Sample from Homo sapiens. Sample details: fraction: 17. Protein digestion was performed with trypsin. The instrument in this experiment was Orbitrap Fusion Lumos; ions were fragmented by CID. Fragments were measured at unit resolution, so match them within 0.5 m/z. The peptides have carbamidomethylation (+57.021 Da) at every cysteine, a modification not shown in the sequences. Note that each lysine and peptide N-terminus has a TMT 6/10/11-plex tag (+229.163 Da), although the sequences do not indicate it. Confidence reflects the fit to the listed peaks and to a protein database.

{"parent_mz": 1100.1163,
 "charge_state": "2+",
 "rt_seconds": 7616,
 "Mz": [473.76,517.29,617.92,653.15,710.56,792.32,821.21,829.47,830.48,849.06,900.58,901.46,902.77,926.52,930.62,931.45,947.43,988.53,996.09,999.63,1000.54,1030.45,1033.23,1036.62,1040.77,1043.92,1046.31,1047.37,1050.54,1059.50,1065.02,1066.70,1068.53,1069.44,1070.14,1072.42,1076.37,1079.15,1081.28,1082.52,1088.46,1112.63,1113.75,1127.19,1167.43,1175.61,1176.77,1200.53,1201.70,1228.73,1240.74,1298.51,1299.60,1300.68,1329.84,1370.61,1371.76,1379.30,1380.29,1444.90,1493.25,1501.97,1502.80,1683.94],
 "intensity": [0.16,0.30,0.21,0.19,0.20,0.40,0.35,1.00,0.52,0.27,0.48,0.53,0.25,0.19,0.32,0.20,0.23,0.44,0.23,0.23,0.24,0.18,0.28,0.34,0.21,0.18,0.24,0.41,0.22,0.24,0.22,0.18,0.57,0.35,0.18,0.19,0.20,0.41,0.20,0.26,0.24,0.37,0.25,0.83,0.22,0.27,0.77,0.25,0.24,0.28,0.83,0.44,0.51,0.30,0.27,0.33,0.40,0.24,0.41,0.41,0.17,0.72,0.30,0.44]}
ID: WTPVGMADLVAPEQVK
Estimated confidence: strong, 90%
PTMs: only the fixed ones
Precursor error: +0.2 ppm
Matched intensity: 27%
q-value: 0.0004
Source protein: Cyclin-G-associated kinase (GAK, O14976)
Measured neutral mass: 2198.218 Da
Peak labels:
517.29 → b2
829.47 → y5
830.48 → y5 13C
900.58 → y6
901.46 → b6
999.63 → y7
1059.50 → a8
1112.63 → y8
1113.75 → y8 13C
1200.53 → b9
1298.51 → y10
1299.60 → b10
1300.68 → b10 13C
1370.61 → b11